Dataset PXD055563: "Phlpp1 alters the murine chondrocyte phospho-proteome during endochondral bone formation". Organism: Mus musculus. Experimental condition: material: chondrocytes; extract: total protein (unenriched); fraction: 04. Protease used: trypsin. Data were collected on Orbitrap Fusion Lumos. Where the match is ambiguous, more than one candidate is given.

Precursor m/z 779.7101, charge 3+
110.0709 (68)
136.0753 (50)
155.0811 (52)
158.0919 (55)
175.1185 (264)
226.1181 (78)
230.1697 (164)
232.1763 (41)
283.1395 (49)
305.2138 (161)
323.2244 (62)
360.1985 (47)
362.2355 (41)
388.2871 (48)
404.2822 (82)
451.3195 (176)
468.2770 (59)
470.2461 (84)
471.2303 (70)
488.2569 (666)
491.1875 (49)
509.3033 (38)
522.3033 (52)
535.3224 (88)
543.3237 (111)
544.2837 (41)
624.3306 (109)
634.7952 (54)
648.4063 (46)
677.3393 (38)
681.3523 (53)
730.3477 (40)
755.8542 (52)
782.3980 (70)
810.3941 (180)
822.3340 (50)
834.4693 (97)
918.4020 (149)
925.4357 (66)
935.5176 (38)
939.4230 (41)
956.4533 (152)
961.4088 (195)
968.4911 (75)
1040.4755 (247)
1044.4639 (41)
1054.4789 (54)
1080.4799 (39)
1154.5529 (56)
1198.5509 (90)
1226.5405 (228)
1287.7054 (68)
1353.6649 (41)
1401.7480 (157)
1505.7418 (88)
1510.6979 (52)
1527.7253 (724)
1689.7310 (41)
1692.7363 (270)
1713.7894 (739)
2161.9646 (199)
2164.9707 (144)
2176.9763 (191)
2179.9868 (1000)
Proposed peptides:
* [TMTpro]-GFDGEPGPQGIPGAAGDQGQR with a sodium ion in place of a proton (+21.982 Da); the site is not settled (40%)
* something else (60%)
Neutral mass: 2336.108 Da
Fragment assignments:
  175.1185 y1 +R
  360.1985 y3 +GQ
  488.2569 y4 +Q
  956.4533 y10
  1505.7418 y16
  1713.7894 y18 +GE[Cation:Na]
  362.2355 b1 +[TMTpro]-G
  509.3033 b2 +F
  624.3306 b3 +D
  681.3523 b4 +G
  158.0919 y1-17
  470.2461 y4-18
  471.2303 y4-17
  939.4230 y10-17
  226.1181 internal PGA
  283.1395 internal GPQ
  305.2138 whole tag